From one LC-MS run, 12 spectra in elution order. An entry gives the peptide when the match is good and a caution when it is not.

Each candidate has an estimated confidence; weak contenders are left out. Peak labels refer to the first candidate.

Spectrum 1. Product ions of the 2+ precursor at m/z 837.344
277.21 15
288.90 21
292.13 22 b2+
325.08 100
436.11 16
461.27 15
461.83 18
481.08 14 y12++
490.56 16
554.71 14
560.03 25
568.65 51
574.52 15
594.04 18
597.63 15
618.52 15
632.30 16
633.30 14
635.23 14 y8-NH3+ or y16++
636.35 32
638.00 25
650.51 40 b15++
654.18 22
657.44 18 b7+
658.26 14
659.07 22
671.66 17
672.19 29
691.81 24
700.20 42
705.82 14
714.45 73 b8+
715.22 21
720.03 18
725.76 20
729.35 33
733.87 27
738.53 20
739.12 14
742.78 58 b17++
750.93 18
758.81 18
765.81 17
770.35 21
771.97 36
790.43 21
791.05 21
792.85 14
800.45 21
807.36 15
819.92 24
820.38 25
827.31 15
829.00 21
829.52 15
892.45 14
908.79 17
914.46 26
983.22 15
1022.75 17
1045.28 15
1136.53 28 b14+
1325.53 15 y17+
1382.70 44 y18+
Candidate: YQGGGGHGGHGGGGYQGGGG - almost certain
Calculated monoisotopic mass: 1672.6727 Da

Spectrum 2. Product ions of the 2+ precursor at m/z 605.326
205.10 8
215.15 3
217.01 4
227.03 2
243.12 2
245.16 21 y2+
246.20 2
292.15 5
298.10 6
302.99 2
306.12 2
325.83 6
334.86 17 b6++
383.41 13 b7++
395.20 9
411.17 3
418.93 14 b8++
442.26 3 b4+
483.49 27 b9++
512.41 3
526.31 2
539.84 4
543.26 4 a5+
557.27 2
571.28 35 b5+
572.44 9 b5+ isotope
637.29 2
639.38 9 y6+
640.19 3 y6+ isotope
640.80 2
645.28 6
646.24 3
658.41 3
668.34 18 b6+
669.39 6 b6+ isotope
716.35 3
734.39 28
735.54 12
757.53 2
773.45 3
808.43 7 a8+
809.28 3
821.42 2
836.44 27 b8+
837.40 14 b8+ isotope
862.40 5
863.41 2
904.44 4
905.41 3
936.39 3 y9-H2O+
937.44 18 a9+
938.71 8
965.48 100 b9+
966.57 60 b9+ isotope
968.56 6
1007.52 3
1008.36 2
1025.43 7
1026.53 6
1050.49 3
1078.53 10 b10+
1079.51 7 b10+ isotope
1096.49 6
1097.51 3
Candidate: VRGEEPPAELL - almost certain
Calculated monoisotopic mass: 1208.6401 Da

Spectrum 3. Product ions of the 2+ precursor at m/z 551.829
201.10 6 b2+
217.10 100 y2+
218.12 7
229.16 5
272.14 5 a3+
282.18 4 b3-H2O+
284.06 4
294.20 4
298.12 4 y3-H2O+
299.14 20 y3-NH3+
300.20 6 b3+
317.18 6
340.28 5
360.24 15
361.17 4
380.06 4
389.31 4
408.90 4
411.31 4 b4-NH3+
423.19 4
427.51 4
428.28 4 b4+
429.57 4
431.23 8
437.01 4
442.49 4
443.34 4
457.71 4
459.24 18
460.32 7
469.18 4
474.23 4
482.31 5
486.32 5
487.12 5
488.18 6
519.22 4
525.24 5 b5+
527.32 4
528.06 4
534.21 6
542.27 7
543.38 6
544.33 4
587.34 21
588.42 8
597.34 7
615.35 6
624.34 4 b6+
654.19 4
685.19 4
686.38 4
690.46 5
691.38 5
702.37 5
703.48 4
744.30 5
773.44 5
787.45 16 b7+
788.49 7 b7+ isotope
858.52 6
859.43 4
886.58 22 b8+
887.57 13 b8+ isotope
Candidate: ISVKPVYVPT - almost certain
Calculated monoisotopic mass: 1101.6434 Da

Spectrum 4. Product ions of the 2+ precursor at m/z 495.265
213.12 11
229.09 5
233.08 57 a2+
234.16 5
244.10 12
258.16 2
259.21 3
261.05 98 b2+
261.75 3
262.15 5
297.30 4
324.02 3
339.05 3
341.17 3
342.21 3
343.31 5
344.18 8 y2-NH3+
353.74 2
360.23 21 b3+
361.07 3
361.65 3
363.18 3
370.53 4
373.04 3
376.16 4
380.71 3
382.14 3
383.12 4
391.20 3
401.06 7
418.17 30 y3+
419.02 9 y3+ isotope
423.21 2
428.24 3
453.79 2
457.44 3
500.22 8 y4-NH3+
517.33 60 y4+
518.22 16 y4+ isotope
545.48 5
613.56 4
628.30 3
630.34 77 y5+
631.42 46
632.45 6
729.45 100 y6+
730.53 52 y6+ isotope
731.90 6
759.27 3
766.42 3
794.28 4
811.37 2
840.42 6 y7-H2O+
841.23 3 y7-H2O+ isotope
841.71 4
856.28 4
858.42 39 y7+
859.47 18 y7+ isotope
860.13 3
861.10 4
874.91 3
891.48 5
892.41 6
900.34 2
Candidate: MEVIVGWR - almost certain
Calculated monoisotopic mass: 988.5164 Da

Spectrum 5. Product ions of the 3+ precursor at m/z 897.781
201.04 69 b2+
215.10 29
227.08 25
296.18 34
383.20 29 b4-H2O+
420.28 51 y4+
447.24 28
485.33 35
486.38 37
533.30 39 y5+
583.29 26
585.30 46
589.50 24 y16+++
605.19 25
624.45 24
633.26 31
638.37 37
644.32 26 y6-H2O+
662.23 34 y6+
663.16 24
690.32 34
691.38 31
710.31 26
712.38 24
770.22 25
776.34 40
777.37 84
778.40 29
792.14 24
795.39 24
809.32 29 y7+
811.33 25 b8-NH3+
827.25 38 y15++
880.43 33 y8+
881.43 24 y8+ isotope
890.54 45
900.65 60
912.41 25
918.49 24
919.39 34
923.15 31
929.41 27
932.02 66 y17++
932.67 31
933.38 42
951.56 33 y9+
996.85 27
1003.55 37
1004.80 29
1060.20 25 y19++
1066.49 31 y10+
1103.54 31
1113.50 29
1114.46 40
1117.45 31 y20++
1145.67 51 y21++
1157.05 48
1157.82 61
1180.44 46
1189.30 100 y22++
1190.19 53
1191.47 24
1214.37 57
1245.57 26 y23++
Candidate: VTLSGNQQPIRTDITDAAM(+15.99)ELGSEK selected as M+1 - almost certain
Calculated monoisotopic mass: 2689.3229 Da; From protein: Nucleoid-associated protein At4g30620, chloroplastic (At4g30620, Q9M098)

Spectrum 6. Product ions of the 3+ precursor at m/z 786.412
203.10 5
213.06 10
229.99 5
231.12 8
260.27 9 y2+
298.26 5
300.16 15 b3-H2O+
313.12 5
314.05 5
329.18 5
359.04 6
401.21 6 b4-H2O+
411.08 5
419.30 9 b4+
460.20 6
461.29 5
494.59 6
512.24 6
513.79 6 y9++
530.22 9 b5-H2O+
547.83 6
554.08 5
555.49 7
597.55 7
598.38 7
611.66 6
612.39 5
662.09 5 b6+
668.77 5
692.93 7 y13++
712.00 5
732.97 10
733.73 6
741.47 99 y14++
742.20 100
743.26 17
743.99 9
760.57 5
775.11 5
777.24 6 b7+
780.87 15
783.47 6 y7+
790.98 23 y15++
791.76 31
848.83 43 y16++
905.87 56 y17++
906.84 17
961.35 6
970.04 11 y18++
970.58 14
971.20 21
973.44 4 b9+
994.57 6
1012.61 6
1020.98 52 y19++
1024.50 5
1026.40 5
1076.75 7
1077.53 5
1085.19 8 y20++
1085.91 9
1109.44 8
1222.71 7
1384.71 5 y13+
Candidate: STETENDVPTSGISRPLAEILK - almost certain
Calculated monoisotopic mass: 2356.2122 Da

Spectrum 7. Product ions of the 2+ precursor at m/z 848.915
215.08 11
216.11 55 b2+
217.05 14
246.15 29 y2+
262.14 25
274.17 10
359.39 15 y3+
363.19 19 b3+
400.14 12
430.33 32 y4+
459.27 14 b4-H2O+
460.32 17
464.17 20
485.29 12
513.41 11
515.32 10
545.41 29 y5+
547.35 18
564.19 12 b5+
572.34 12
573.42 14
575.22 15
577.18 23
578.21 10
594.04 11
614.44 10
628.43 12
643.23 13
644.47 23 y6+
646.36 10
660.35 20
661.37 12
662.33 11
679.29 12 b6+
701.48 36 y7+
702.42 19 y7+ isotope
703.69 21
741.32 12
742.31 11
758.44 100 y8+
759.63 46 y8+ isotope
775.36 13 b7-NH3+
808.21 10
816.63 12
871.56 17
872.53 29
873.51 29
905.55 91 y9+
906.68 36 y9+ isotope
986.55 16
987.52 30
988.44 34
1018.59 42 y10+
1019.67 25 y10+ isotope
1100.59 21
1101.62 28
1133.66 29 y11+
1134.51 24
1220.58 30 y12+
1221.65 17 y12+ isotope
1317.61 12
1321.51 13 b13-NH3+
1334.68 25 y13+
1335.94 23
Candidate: SQM(+15.99)NSDLFGGVDAIVK - almost certain
Calculated monoisotopic mass: 1695.8138 Da

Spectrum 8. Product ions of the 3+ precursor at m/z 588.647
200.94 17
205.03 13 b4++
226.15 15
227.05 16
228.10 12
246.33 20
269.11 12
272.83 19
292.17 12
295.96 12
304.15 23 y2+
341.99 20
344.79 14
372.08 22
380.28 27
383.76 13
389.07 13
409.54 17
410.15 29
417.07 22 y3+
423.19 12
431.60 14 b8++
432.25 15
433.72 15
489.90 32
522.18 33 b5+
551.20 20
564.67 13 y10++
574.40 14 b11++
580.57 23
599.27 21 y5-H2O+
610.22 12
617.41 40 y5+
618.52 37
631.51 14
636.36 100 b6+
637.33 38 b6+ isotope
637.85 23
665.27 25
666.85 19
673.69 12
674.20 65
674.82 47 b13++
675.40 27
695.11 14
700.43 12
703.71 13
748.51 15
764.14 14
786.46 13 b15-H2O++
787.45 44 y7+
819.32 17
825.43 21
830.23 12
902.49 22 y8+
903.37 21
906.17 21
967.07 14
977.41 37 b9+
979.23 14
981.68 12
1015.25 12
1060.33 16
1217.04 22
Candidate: SAIHLNPEDLGSLIER - almost certain
Calculated monoisotopic mass: 1762.9214 Da

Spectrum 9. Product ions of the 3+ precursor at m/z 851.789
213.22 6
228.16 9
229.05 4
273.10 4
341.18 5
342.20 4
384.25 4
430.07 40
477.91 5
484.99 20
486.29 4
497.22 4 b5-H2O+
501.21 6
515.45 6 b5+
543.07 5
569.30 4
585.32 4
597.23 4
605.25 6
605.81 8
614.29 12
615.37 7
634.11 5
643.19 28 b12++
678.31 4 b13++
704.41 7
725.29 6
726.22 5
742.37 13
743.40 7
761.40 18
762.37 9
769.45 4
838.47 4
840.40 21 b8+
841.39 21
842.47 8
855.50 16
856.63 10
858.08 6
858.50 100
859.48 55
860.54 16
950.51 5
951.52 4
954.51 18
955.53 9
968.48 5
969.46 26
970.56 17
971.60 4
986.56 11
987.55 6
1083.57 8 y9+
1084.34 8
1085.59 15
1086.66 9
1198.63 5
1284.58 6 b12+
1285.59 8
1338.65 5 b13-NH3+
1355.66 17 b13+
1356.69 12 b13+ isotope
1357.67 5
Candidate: QLSSVIPDDESLAIISDRHQSIK selected as M+2 - less likely

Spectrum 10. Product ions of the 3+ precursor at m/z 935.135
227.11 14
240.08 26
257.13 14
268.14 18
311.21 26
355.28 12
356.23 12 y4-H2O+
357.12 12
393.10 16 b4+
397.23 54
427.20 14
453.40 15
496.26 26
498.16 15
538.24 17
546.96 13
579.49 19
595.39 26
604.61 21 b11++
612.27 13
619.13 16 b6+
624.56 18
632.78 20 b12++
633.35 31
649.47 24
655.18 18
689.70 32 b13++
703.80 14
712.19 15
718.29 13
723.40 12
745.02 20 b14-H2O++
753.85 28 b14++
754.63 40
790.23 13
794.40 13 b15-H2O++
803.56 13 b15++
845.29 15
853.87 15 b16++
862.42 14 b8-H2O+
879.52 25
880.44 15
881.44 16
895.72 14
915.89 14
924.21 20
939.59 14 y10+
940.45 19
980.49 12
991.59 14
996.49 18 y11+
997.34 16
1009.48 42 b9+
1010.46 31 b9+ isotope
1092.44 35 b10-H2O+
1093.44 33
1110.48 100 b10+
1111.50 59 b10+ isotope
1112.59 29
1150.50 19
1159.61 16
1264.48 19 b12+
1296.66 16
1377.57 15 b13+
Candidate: TPGHPENFETPGIEVTTGPLGQGIANAV - highly likely
Calculated monoisotopic mass: 2802.3824 Da

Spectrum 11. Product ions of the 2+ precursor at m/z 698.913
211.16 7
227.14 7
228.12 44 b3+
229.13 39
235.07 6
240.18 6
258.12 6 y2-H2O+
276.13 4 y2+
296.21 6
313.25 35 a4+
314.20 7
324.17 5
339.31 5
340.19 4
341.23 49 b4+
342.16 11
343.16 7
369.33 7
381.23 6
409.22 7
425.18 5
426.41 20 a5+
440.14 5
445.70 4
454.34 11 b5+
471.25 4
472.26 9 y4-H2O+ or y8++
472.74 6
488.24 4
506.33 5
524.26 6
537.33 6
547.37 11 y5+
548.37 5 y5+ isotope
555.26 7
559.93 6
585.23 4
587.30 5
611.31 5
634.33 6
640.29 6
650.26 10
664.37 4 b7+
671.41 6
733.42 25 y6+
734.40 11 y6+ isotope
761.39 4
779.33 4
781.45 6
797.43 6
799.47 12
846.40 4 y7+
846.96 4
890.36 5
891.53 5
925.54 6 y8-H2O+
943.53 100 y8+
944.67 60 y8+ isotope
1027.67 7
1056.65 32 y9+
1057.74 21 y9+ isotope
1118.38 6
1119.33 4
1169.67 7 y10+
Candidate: GGLILPIWGTIEK - almost certain
Calculated monoisotopic mass: 1395.8126 Da

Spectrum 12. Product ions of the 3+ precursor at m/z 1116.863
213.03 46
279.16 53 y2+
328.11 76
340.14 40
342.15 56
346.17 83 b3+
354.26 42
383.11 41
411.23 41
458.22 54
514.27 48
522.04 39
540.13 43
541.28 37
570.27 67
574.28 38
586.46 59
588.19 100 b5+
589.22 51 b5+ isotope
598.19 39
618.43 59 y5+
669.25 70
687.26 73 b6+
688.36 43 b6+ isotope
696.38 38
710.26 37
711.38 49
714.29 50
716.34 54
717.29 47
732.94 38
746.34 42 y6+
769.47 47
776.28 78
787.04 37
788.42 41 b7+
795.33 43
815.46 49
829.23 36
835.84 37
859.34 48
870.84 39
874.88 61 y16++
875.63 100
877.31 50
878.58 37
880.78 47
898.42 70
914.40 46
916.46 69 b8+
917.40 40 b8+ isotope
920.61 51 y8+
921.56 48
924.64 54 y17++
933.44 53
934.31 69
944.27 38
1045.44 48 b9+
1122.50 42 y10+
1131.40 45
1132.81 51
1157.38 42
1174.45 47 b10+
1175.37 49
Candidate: DTELEVTQEELDVVPTPDESSDSSKPIEFL - almost certain
Calculated monoisotopic mass: 3347.5668 Da

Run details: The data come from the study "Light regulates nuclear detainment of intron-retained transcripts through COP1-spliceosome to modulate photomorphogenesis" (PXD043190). The origin of the sample is Arabidopsis thaliana. Experimental condition: genotype: DCS6 overexpression (YFP tag); treatment: immunoprecipitation bait DCS6 (YFP tag). Enzyme used for proteolysis: trypsin. How were the spectra acquired? On Orbitrap Fusion, using HCD. MS2 resolution: low (0.5 m/z tolerance).